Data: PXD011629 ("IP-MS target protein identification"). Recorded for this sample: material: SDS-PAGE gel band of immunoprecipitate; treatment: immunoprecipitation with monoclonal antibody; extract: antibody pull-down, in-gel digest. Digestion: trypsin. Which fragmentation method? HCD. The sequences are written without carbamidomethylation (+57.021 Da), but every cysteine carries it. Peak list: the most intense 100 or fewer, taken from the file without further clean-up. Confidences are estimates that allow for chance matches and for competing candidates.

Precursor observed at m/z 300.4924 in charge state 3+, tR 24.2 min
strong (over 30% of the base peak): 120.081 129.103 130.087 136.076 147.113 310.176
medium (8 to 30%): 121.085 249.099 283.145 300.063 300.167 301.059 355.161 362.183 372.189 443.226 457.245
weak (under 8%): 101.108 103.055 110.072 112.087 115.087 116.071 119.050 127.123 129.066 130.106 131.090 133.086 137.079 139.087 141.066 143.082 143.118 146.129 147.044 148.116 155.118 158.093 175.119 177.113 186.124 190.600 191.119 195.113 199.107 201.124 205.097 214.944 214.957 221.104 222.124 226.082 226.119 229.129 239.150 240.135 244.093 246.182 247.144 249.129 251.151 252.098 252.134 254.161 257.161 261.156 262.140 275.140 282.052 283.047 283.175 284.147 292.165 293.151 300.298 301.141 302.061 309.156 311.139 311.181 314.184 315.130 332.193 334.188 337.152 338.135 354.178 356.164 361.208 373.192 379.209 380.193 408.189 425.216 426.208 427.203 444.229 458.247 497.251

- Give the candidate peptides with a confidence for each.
  KQDAFYK
Estimated confidence: very strong, 99%
Runners-up: none close

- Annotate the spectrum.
  147.113 → y1
310.176 → y2
457.245 → y3
229.129 → y3(2+)
257.161 → b2
372.189 → b3
443.226 → b4
129.103 → y1-18
130.087 → y1-17
292.165 → y2-18
293.151 → y2-17
239.150 → b2-18
240.135 → b2-17
354.178 → b3-18
355.161 → b3-17
425.216 → b4-18
101.108 → a1
244.093 → QD internal
283.145 → FY-28 internal
311.139 → FY internal
315.130 → QDA internal
120.081 → imm(F)
136.076 → imm(Y)
121.085 → imm(F) M+1
130.106 → y1-18 M+1
131.090 → y1-17 M+1
137.079 → imm(Y) M+1
148.116 → y1 M+1
284.147 → FY-28 internal M+1
311.181 → y2 M+1
356.164 → b3-17 M+1
373.192 → b3 M+1
444.229 → b4 M+1
458.247 → y3 M+1